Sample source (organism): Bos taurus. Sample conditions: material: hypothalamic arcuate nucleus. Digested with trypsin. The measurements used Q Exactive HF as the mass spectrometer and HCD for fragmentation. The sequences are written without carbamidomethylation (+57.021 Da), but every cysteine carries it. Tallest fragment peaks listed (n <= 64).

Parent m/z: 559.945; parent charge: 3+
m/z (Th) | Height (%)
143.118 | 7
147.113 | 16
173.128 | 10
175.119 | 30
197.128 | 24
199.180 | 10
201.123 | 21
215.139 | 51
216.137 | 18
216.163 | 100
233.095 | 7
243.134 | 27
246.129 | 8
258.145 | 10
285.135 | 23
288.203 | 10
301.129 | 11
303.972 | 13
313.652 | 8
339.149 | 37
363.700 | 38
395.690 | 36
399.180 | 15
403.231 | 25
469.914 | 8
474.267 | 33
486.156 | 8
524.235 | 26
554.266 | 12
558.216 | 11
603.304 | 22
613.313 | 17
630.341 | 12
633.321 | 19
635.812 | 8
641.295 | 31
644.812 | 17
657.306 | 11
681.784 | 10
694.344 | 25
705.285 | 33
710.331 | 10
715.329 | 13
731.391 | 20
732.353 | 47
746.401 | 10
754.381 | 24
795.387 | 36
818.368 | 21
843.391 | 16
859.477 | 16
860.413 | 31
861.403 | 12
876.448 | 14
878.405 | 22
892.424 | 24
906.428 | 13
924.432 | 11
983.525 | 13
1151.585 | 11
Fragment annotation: [(147.113, "y1"), (524.235, "y4"), (694.344, "y6"), (795.387, "y7"), (924.432, "y8"), (644.812, "y11 2+"), (243.134, "b2"), (641.295, "b5"), (754.381, "b6"), (258.145, "y2-H2O"), (630.341, "y6-CH4SO"), (731.391, "y7-CH4SO"), (906.428, "y8-H2O"), (635.812, "y11-H2O 2+"), (215.139, "a2"), (554.266, "prec-NH3 3+"), (399.180, "int FHN")]
Possible peptides:
* LEFHNIETGIM[Oxidation]TEK (prob. 0.99)
Chemical formula: C73H116N18O25S; Monoisotopic mass: 1676.8080 Da; Matched intensity: 29%; Backbone bonds with an ion: 8 of 13; Neutral mass: 1676.813 Da